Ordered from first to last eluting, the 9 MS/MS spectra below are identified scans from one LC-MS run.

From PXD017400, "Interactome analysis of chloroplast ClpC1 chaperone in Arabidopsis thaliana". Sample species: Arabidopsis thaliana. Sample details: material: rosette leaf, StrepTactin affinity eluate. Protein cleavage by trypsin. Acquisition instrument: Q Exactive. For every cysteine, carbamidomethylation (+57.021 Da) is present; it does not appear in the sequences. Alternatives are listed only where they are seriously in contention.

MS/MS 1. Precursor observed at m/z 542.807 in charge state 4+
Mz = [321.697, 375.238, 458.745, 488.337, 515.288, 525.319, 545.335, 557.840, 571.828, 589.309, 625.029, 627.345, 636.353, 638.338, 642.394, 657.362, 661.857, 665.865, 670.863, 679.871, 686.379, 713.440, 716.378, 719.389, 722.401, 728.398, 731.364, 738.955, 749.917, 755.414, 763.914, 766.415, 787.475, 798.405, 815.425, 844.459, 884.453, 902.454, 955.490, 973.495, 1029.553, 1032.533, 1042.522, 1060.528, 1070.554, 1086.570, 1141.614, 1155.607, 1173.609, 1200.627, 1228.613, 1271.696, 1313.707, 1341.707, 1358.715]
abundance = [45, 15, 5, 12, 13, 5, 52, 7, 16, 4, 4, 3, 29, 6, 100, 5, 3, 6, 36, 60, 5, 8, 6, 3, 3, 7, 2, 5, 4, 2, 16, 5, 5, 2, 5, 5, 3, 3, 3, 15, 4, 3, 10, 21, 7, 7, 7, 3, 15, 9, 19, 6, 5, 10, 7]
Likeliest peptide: GKISASESRLIESPAPGIISR
Confidence in the match: fairly high, 90%
Peak assignments: y3 (375.238) | y5 (545.335) | y6 (642.394) | y6++ (321.697) | y7 (713.440) | b9++ (458.745) | b10 (1029.553) | b10++ (515.288) | b11++ (571.828) | b12 (1271.696) | b12++ (636.353) | b13 (1358.715) | b13++ (679.871) | b14++ (728.398) | b15++ (763.914) | b12-H2O++ (627.345) | b13-NH3 (1341.707) | b13-H2O++ (670.863) | b14-H2O++ (719.389) | b15-NH3++ (755.414)

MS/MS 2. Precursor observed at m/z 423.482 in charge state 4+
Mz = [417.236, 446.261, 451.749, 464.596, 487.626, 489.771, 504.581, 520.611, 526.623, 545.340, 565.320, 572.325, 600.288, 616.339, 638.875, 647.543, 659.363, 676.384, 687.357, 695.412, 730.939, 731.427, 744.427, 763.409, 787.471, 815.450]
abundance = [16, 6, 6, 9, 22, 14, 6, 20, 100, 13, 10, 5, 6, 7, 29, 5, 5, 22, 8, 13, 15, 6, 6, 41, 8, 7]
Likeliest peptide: [+42.0106]-AWRGSISKSMKELR
Confidence in the match: high, 98%
Peak assignments: y4 (545.340) | y5 (676.384) | y6 (763.409) | y7++ (446.261) | y8++ (489.771) | y12+++ (464.596) | y13+++ (526.623) | b5 (600.288) | y5-NH3 (659.363)

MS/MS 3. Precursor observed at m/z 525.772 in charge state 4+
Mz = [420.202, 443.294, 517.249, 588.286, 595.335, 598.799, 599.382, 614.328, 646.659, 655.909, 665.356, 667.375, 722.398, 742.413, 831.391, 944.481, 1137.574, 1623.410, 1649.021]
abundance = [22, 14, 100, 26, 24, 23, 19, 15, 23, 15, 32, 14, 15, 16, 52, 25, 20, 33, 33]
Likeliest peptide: NSDNNLIKEKLGWAPNMR
Confidence in the match: fairly high, 90%
Peak assignments: y3 (420.202) | y4 (517.249) | y5 (588.286) | y7 (831.391) | y8 (944.481) | y11++ (665.356) | y15+++ (595.335)

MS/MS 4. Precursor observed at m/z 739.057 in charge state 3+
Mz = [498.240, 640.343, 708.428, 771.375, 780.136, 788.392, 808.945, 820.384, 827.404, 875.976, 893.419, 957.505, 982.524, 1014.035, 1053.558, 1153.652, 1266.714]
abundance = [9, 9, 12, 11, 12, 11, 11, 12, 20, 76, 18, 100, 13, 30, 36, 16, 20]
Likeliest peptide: TSLYGDDVVIVAAHRTPLCK
Confidence in the match: fairly high, 90%
Peak assignments: y8 (982.524) | y9 (1053.558) | y16++ (875.976) | y17++ (957.505) | y18++ (1014.035)

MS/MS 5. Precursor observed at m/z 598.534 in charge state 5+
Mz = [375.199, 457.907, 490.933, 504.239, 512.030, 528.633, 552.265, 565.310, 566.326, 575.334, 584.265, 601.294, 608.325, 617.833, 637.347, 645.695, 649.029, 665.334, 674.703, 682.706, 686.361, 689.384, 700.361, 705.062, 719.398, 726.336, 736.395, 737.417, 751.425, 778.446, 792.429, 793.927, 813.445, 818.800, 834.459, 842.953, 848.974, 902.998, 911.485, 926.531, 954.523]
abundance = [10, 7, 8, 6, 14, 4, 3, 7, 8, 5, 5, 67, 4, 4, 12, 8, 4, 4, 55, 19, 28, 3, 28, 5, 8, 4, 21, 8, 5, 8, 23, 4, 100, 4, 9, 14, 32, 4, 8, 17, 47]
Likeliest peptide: QLEDLQIQRQHVIIPNHILVPEAER
Confidence in the match: fairly high, 90%
Peak assignments: y3 (375.199) | y4 (504.239) | y5 (601.294) | y6 (700.361) | y7 (813.445) | y8 (926.531) | y5-NH3 (584.265) | b10-H2O++ (617.833) | b11-H2O++ (686.361) | b13-H2O++ (792.429) | b14-H2O++ (848.974) | b16-H2O++ (954.523)

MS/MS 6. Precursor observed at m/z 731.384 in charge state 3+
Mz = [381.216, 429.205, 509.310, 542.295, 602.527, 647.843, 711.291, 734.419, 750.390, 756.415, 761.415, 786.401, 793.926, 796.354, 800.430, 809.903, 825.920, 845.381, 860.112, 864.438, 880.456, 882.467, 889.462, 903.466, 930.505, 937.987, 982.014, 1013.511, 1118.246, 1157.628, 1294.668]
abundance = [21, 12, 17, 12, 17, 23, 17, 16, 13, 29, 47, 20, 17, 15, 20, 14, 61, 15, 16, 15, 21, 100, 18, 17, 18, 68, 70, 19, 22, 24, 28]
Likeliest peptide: TGAAQIEGGIHGLVSYEKKSF
Confidence in the match: fairly high, 90%
Peak assignments: y3 (381.216) | y4 (509.310) | y10 (1157.628) | y11 (1294.668) | y11++ (647.843) | y14++ (761.415) | y15++ (825.920) | y16++ (882.467) | y18++ (982.014) | b5 (429.205) | b6 (542.295) | y17-NH3++ (937.987) | b10-H2O (880.456)

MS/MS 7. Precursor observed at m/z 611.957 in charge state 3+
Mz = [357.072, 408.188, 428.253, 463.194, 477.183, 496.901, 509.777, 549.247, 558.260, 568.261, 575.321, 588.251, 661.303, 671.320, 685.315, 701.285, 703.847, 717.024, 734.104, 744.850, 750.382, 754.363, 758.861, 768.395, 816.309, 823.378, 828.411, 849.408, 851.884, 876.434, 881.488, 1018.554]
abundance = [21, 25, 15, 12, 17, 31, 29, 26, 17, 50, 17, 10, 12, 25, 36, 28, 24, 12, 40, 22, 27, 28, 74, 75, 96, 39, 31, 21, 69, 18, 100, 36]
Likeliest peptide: HAETFDDHLRFFEGL
Confidence in the match: high, 99%
Peak assignments: y6 (768.395) | y7 (881.488) | y8 (1018.554) | y8++ (509.777) | b6 (701.285) | b7 (816.309) | b8++ (477.183) | b11++ (685.315) | b12++ (758.861) | b13++ (823.378) | b14++ (851.884) | y6-H2O (750.382) | b5-H2O (568.261)

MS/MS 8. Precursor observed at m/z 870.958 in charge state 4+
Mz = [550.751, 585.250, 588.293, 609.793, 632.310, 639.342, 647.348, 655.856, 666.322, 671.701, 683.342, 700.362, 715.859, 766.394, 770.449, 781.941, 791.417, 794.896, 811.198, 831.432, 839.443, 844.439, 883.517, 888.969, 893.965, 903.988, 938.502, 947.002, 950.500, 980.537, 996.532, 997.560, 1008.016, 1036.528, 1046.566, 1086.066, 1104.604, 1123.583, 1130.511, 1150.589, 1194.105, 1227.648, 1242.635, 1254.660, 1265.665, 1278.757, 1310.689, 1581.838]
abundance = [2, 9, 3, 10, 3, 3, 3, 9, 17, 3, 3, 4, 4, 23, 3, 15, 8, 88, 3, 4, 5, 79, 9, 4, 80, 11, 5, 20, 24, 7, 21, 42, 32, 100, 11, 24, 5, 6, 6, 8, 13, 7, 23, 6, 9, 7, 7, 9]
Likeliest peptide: ALIEKTNLNPSEVGDIVVGTVLAPGSQRASECR
Confidence in the match: high, 99%
Peak assignments: y11++ (609.793) | y12++ (666.322) | y13++ (715.859) | y14++ (766.394) | y15++ (794.896) | y16++ (844.439) | y17++ (893.965) | y18++ (950.500) | y19++ (1008.016) | y20++ (1036.528) | y21++ (1086.066) | y22++ (1150.589) | y23++ (1194.105) | y24++ (1242.635) | b7 (770.449) | b8 (883.517) | b9 (997.560) | b12 (1310.689) | b12++ (655.856) | b15 (1581.838) | b15++ (791.417) | b18++ (947.002) | y10-NH3 (1130.511) | b9-NH3 (980.537) | b12-NH3++ (647.348) | b16-NH3++ (839.443) | b17-NH3++ (888.969) | b18-NH3++ (938.502) | int. PSEVGD (585.250)

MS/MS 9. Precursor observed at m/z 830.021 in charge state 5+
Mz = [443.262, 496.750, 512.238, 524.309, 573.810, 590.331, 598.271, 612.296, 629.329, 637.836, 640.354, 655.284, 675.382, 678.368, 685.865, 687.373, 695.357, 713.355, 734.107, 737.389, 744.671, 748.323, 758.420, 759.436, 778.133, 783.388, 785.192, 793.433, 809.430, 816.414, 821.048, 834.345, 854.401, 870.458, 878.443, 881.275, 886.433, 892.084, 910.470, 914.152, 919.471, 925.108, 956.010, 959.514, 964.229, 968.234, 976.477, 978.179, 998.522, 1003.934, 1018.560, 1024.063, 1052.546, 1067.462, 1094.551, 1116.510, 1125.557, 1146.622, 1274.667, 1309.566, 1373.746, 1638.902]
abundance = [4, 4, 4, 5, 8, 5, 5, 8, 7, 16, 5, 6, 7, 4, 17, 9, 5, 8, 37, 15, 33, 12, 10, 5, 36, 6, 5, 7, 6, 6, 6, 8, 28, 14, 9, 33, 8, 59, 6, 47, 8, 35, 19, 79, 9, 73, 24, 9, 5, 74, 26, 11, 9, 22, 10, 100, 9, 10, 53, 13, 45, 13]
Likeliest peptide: YLLERITEQAGVVLTLDPKPIEGDWNGAGCHTNYSTK
Confidence in the match: fairly high, 90%
Peak assignments: y5 (612.296) | y6 (713.355) | y9 (1067.462) | y11++ (598.271) | y12 (1309.566) | y12++ (655.284) | y13++ (748.323) | y15++ (834.345) | y18++ (1003.934) | y20++ (1116.510) | y20+++ (744.671) | y23+++ (854.401) | y24+++ (892.084) | y25+++ (925.108) | b5 (675.382) | b8 (1018.560) | b9 (1146.622) | b9++ (573.810) | b11 (1274.667) | b11++ (637.836) | b12 (1373.746) | b12++ (687.373) | b11-NH3++ (629.329) | b12-H2O++ (678.368) | int. PIEGD (512.238)